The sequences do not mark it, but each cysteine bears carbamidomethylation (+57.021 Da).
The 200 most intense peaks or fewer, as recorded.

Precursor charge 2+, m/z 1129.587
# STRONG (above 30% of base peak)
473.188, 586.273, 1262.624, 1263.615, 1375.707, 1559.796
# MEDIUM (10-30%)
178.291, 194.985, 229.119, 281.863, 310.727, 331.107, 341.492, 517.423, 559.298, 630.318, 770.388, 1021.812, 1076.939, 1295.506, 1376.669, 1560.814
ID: DLQ(deam)DIIAILGLDELSEEDKK
Confidence: 90%
Alternatives: none close
Mods: deamidation on Q3
Calculated monoisotopic mass: 2257.1577 Da
Explained intensity: 56%
Bonds covered: 7 of 19
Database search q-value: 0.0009
Protein match: ATP synthase subunit beta (atpD, P55988)
Species: Helicobacter pylori
Observed mass: 2257.159 Da
Order not fixed by the main ion series: D1-L2, Q3-D4, G10-K20
Ion assignments:
- b4, 473.188
- y12, 1375.707
- y11, 1262.624
- b5, 586.273
- y14, 1559.796
- y5-H2O, 630.318
- b2, 229.119
- b7, 770.388

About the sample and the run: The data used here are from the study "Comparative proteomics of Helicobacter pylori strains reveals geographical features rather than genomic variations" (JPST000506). Sample details: organism: Helicobacter pylori. Proteolysis was carried out with trypsin.